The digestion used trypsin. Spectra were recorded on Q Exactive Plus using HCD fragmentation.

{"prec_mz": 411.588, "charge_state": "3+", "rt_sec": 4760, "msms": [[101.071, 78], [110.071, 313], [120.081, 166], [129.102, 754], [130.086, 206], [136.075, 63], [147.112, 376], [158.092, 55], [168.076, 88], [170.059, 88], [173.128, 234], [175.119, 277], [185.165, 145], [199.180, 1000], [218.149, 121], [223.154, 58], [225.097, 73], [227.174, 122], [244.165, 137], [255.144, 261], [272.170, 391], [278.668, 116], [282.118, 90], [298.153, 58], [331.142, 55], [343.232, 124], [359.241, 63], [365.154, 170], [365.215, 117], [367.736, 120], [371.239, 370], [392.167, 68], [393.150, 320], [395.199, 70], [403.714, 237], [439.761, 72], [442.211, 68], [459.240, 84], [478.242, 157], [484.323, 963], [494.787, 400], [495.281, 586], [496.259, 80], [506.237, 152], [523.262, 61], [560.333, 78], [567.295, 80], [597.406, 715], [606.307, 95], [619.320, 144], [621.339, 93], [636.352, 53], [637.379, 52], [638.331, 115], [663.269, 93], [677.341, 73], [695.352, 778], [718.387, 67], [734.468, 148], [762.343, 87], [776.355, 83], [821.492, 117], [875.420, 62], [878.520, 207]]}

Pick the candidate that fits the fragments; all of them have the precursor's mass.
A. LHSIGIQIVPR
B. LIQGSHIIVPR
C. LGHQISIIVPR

The peptide is LIQGSHIIVPR (B). Matches (b and y ions) = 5 for A, 12 for B and 7 for C.

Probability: 0.99
Fragment ions:
175.119,y1
272.170,y2
371.239,y3
484.323,y4
597.406,y5
734.468,y6
367.736,y6++
821.492,y7
878.520,y8
439.761,y8++
560.333,y10++
227.174,b2
158.092,y1-NH3
255.144,y2-NH3
494.787,y9-H2O++
495.281,y9-NH3++
619.320,b6-NH3
199.180,a2
225.097,int SH
282.118,int GSH
395.199,int GSHI
101.071,immonium Q
110.071,immonium H